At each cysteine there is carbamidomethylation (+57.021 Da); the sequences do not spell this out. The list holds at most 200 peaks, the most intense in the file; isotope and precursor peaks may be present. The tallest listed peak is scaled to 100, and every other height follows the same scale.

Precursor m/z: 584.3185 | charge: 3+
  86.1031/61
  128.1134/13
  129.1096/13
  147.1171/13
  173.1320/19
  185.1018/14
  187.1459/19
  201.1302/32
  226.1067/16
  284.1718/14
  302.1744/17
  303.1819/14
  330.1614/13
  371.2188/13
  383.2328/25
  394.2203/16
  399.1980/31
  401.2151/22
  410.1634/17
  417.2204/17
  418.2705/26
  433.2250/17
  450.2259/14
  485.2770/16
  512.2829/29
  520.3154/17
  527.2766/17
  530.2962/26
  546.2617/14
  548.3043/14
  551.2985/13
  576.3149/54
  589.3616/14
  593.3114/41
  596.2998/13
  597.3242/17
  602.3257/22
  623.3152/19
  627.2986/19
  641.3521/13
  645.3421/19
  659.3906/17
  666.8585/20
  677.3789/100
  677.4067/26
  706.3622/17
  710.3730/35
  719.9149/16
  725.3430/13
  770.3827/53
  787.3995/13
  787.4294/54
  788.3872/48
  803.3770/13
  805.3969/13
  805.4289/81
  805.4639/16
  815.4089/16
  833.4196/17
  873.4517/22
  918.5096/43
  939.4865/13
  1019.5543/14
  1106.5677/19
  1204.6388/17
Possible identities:
1. VTLSFPSTLQTGTGTLK: probable
Elemental formula: C78H131N19O26; Bond coverage: 8 of 16; Stretches of unproven order: T2-F5, T11-T13, G14-K17
Assigned peaks: 418.2705: y4; 677.3789: y7; 805.4289: y8; 918.5096: y9; 1019.5543: y10; 602.3257: y12^2; 551.2985: y16^3; 548.3043: b5; 645.3421: b6; 833.4196: b8; 787.4294: y8-H2O; 394.2203: y8-H2O^2; 593.3114: y12-H2O^2; 666.8585: y13-H2O^2; 710.3730: y14-H2O^2; 383.2328: b4-H2O; 530.2962: b5-H2O; 815.4089: b8-H2O; 527.2766: internal PSTLQ

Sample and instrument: The sample was sourced from Homo sapiens. Sample conditions: strain: induced pluripotent stem cell line 606A1, passage 46; material: cell lysate. Digested with trypsin. Which instrument? TripleTOF 5600.